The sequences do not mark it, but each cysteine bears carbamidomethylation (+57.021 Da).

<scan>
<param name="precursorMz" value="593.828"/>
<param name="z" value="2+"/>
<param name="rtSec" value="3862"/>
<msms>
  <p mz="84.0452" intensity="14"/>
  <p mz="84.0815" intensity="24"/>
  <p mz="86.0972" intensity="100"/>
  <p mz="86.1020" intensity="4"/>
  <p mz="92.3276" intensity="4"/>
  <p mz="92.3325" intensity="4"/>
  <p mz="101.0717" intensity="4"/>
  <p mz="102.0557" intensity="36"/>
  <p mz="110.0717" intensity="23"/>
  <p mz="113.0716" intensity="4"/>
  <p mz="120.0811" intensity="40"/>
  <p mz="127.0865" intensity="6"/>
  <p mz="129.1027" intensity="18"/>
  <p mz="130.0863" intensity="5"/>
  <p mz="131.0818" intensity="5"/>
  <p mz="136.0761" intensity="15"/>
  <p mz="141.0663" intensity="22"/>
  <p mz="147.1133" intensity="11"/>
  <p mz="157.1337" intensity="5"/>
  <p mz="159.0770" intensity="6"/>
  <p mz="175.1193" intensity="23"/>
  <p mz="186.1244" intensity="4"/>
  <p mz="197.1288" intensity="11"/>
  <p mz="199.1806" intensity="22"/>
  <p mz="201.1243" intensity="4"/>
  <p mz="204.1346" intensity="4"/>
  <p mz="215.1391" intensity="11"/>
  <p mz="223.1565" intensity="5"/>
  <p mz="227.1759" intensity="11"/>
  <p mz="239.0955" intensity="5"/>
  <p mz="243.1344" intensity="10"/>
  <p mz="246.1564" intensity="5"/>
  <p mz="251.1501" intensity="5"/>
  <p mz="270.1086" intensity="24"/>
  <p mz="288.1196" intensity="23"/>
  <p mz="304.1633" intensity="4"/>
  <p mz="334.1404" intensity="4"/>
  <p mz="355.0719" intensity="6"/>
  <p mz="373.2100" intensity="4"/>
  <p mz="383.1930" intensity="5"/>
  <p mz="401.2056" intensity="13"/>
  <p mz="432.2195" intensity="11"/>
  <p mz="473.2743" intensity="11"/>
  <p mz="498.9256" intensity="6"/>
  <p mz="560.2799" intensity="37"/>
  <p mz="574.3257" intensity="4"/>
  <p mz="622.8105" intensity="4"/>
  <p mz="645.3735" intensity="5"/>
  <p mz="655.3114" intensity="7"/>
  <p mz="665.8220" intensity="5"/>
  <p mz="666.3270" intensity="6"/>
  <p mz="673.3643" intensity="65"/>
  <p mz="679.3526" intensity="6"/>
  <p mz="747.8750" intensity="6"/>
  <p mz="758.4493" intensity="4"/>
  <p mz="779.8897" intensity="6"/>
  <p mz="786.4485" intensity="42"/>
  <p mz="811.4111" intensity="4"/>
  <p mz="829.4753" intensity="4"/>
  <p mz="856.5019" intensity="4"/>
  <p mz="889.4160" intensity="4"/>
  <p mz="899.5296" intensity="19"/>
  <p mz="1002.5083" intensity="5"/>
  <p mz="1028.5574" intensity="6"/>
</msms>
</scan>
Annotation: 175.1193 (y1) | 304.1633 (y2) | 432.2195 (y3) | 560.2799 (y4) | 673.3643 (y5) | 786.4485 (y6) | 899.5296 (y7) | 159.0770 (b2) | 288.1196 (b3) | 401.2056 (b4) | 141.0663 (b2-H2O) | 270.1086 (b3-H2O) | 383.1930 (b4-H2O) | 131.0818 (a2) | 373.2100 (a4) | 199.1806 (int LL-CO) | 215.1391 (int EL-CO) | 227.1759 (int LL) | 243.1344 (int EL) | 84.0452 (Imm-E-H2O) | 86.0972 (Imm-L/I) | 101.0717 (Imm-Q) | 102.0557 (Imm-E)
Candidate: GTELLLQQER [0.99]
PTMs: none
Molecular formula: C50H87N15O18
Explained intensity: 62%
Bonds covered: 8 of 9

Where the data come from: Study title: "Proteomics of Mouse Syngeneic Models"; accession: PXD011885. This one is from Mus musculus. The proteins had been digested by trypsin. How were the spectra acquired? On Q Exactive, using HCD.